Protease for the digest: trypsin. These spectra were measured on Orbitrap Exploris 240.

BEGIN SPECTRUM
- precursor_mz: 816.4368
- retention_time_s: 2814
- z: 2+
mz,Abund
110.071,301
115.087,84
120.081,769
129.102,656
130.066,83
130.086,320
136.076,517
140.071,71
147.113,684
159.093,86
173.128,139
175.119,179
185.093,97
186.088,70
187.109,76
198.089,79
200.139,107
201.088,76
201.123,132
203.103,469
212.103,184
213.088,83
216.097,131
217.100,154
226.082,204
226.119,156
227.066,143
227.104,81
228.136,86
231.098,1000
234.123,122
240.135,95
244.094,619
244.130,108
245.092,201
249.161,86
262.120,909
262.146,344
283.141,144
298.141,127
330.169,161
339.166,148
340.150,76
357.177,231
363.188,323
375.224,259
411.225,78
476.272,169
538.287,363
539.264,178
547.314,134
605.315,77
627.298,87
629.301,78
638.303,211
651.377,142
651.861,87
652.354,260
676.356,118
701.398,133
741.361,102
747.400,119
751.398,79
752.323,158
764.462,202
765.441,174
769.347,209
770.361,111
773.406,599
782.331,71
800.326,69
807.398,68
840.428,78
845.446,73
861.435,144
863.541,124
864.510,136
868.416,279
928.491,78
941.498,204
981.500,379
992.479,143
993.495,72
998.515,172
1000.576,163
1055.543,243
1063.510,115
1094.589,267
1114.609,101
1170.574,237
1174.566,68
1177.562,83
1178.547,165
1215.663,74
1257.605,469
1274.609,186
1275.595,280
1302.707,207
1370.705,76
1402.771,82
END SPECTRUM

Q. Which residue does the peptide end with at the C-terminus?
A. Lysine, i.e. K.

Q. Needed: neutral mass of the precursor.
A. 1630.859 Da [(m/z − 1.00728) × 2].

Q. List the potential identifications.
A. TEVSTNHVLIYLDK
How sure: 99%

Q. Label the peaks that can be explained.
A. imm. H (110.071); y1-18 (129.102); y1-17 (130.086); imm. Y (136.076); y1 (147.113); a2 (203.103); b2-18 (213.088); b2 (231.098); y2-18 (244.130); b3 (330.169); y3 (375.224); y4 (538.287); y5 (651.377); y11^2 (651.861); y12^2 (701.398); b7-17 (752.323); y6 (764.462); b7 (769.347); b8 (868.416); b9 (981.500); y8 (1000.576); b10 (1094.589); y9 (1114.609); y10 (1215.663); y11 (1302.707); b12 (1370.705)
Looks chimeric with: QDLPNAMNAAEITDK/2 at m/z 815.89, with b2 (244.094); b3 (357.177); y3 (363.188); y4 (476.272); y5 (605.315); y6 (676.356); y8 (861.435); y9 (992.479); y10 (1063.510); y12 (1274.609)